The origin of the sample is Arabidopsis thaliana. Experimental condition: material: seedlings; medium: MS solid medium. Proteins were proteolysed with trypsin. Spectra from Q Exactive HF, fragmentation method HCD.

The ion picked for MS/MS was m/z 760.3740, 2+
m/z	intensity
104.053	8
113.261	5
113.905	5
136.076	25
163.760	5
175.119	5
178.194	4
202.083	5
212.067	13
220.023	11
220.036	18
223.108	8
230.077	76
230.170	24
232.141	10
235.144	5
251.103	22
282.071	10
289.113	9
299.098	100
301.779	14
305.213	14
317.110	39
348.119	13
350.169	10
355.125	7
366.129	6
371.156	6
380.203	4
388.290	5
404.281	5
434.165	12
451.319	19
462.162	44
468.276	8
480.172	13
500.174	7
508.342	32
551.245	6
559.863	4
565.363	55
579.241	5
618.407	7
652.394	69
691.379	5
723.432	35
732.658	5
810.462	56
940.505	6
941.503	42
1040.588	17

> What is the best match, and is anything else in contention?
* NDSYVMSASGGK[TMTpro] - almost certain

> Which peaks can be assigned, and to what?
Imm-M at 104.053, Imm-Y at 136.076, a2 at 202.083, b2-H2O at 212.067, SY-CO internal at 223.108, b2 at 230.077, SY internal at 251.103, a3 at 289.113, b3-H2O at 299.098, cleaved tag at 305.213, b3 at 317.110, DSY-H2O internal at 348.119, SYV internal at 350.169, DSY internal at 366.129, y1 at 451.319, b4-H2O at 462.162, b4 at 480.172, y2 at 508.342, a5 at 551.245, y3 at 565.363, b5 at 579.241, y4 at 652.394, y5 at 723.432, y6 at 810.462, y7 at 941.503

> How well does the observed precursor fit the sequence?
The computed m/z is 760.3727; the error is therefore +1.7 ppm.

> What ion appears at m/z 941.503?
Peak at m/z 941.503, assigned y7: the last 7 residues (MSASGGK), charge 1+.

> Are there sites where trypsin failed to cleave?
Zero missed sites.

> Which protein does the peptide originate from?
Protein TOPLESS (TPL, Q94AI7), residues 846 to 857; it is shared, with other genes numbering 10.